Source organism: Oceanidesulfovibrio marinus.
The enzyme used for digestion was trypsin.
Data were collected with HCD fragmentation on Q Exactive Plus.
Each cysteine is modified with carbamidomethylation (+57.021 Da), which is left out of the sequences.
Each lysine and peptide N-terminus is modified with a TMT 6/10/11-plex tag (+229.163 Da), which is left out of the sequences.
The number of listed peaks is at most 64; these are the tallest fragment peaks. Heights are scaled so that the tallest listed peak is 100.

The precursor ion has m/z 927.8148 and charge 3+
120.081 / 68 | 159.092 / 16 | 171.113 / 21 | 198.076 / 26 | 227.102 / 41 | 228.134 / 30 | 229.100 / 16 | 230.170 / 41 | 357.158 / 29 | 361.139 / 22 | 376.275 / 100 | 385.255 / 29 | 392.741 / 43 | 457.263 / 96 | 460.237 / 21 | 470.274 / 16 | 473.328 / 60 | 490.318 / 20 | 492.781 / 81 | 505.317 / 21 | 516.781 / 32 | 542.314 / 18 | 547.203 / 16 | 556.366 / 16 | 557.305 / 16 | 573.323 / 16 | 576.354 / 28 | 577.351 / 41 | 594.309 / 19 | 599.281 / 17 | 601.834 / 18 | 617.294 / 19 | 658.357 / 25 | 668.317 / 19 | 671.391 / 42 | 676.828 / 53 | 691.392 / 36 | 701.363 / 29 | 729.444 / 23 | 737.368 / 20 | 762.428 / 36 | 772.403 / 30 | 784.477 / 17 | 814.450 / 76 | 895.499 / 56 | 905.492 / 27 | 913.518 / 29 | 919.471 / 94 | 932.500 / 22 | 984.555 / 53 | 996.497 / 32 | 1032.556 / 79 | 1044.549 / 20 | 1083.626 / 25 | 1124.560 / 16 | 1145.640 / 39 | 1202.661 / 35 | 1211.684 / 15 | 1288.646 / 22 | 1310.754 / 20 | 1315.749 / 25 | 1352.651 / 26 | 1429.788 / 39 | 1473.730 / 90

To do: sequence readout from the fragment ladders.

The precursor m/z of 927.8148 at charge 3+ translates to a neutral mass of 2780.423 Da.

The y-ion series, read from the C-terminus, with a start of 19.018 (water plus a proton):
y1 376.275: +357.257 = K(+229.16)
y2 490.318: +114.043 = N
y3 577.351: +87.033 = S
y4 691.392: +114.041 = N
y5 762.428: +71.036 = A
y7 996.497: +234.069 = a gap, perhaps M(+15.99) + S
y8 1124.560: +128.063 = Q
y10 1352.651: +228.091 = a gap, perhaps M + P, or N + N
MH+ minus the last y ion: 1428.78 = a gap, not read here

b ladder, read from the N-terminal end, beginning with a proton (1.007):
b(n) 658.357: +657.350 = a gap, not read here
b(n) 772.403: +114.046 = maybe N, or G + G
b(n) 919.471: +147.068 = F
b(n) 1032.556: +113.085 = L/I
b(n) 1145.640: +113.084 = L/I
b(n) 1202.661: +57.021 = G
b(n) 1315.749: +113.088 = L/I
b(n) 1429.788: +114.039 = N

The steps fix [gap 657.350][gap 114.046]FLLGLN[gap 228.091]Q[gap 234.069]ANSNK, where a mass stands for residues that they leave open. L stands for leucine or isoleucine, which have the same mass.

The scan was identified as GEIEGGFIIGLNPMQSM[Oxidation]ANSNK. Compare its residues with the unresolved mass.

[TMT6plex]-GEIE weighs 657.354, for the gap of 657.350.
GG weighs 114.043, for the gap of 114.046.
PM weighs 228.093, for the gap of 228.091.
SM[Oxidation] weighs 234.067, for the gap of 234.069.
Whole peptide: calculated 2780.424 Da, measured 2780.423.

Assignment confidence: 0.99
Fragment matches:
y1: 376.275
y2: 490.318
y3: 577.351
y4: 691.392
y5: 762.428
y7: 996.497
y8: 1124.560
y10: 1352.651
y10^2+: 676.828
b4: 658.357
b6: 772.403
b7: 919.471
b8: 1032.556
b9: 1145.640
b10: 1202.661
b11: 1315.749
b12: 1429.788
y7-64: 932.500
y10-64: 1288.646
y10-17^2+: 668.317
int(PMQ): 357.158
Imm-F: 120.081
intact tag: 230.170